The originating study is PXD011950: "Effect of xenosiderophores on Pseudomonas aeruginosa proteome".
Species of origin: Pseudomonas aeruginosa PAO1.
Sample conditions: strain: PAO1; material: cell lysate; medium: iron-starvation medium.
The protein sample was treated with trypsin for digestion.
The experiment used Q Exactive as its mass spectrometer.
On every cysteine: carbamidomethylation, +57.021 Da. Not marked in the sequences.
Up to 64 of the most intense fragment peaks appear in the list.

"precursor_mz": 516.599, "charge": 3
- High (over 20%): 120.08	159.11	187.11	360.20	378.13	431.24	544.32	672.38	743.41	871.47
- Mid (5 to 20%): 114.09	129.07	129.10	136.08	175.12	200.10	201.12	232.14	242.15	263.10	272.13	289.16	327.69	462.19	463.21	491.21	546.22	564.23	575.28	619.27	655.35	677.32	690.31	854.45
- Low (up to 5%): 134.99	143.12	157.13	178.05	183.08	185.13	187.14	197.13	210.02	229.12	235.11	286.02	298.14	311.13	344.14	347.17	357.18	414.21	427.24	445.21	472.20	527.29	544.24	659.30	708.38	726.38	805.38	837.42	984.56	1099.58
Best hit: SVFDDLQAQLAANR
Conf.: very strong, 99%
Alternatives: none
Modified residues: none
Elemental formula: C66H106N20O23
Source protein: Chloroperoxidase (cpo, Q9I0C5)
Taxon: Pseudomonas aeruginosa
Observed mass: 1546.775 Da
Stretches of unproven order: S1-V2, F3-D4
Ions assigned:
120.08  immonium F
157.13  internal LA-CO
159.11  a2
175.12  y1
185.13  internal LA
187.11  b2
200.10  internal QA
201.12  internal DL-CO
229.12  internal DL
235.11  internal FD-CO
242.15  internal LQ
263.10  internal FD
272.13  y2-NH3
289.16  y2
344.14  internal DDL
357.18  internal DLQ
360.20  y3
378.13  internal FDD
414.21  y4-NH3
431.24  y4
472.20  internal DDLQ
491.21  internal FDDL
527.29  y5-NH3
544.32  y5
546.22  b5-H2O
564.23  b5
655.35  y6-NH3
659.30  b6-H2O
672.38  y6
677.32  b6
726.38  y7-NH3
743.41  y7
805.38  b7
854.45  y8-NH3
871.47  y8
984.56  y9
1099.58  y10